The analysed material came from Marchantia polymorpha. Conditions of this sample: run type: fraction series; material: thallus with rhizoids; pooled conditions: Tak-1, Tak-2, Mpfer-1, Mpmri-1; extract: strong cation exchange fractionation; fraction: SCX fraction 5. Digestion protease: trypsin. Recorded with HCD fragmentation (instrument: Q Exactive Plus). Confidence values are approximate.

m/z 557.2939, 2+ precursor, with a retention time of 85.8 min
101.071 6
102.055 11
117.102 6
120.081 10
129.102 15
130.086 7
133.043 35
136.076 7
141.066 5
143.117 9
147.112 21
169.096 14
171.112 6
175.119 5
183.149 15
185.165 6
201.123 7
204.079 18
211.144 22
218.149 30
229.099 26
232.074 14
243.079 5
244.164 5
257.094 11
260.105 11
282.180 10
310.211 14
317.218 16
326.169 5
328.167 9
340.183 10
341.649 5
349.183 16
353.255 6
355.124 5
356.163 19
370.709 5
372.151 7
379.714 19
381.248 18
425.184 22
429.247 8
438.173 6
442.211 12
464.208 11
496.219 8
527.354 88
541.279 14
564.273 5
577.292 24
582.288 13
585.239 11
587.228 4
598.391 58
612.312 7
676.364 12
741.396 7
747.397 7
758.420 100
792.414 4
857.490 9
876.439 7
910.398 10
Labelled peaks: 129.102 [y1-H2O]; 130.086 [y1-NH3]; 133.043 [imm. C(cam)]; 143.117 [int VA-CO]; 147.112 [y1]; 169.096 [int AP]; 171.112 [int VA]; 183.149 [int PL-CO]; 201.123 [y2-NH3]; 204.079 [int C[+57.0215]A-CO]; 211.144 [int PL]; 218.149 [y2]; 229.099 [a2]; 232.074 [int C[+57.0215]A]; 257.094 [b2]; 260.105 [int VC[+57.0215]]; 282.180 [int APL]; 310.211 [int PLV]; 317.218 [y3]; 328.167 [a3]; 356.163 [b3]; 379.714 [y7(2+)]; 381.248 [int APLV]; 429.247 [y8(2+)]; 442.211 [int C[+57.0215]APL]; 527.354 [y5]; 587.228 [b5]; 598.391 [y6]; 741.396 [y7-NH3]; 758.420 [y7]; 857.490 [y8]
Ranking: {"C[+39.9949]LVC[+57.0215]APLVAK": "medium, 75%"}